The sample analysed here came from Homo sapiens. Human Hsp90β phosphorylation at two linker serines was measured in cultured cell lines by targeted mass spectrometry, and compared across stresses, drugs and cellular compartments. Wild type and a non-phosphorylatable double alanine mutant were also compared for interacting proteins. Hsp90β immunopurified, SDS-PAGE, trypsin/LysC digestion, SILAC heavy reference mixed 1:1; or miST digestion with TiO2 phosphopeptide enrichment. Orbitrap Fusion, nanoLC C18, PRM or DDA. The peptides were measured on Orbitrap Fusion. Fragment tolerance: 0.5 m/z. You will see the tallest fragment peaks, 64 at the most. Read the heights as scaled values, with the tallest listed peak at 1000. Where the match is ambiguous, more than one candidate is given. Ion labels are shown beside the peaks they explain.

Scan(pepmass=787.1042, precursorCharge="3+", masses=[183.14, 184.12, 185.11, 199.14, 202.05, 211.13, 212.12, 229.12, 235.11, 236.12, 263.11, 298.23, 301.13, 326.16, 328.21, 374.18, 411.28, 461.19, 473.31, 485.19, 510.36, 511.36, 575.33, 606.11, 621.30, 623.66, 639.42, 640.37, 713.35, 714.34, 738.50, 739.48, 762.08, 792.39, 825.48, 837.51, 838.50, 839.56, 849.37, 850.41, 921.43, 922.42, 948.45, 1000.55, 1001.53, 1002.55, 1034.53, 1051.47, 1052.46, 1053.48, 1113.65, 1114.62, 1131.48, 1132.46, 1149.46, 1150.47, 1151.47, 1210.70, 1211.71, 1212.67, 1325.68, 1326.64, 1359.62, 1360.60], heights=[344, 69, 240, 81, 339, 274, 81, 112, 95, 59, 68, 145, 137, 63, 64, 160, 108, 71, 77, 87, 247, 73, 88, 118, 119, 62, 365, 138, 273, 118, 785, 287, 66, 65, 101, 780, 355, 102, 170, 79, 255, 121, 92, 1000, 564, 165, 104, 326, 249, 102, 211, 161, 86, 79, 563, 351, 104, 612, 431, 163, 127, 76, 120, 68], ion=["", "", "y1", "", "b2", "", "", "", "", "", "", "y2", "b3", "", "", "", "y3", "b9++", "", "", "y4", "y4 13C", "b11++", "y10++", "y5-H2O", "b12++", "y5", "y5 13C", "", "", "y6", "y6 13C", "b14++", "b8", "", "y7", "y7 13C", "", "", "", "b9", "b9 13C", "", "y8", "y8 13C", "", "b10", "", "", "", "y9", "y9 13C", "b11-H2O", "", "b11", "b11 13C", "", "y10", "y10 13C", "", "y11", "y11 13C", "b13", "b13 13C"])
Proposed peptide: SNVK[Label:13C(6)15N(2)]PNSGELDPLYVVEVLLR[Label:13C(6)15N(4)] - very strong, 99%
PTMs: a heavy SILAC label on K4 and a heavy SILAC label on R21 | Explained intensity: 72% | Protein match: Exosome RNA helicase MTR4 (MTREX, P42285) | Residues: 681-701 | Organism: Homo sapiens | Neutral mass: 2358.291 Da | Order not shown by the fragments: S1-N2, K4-G8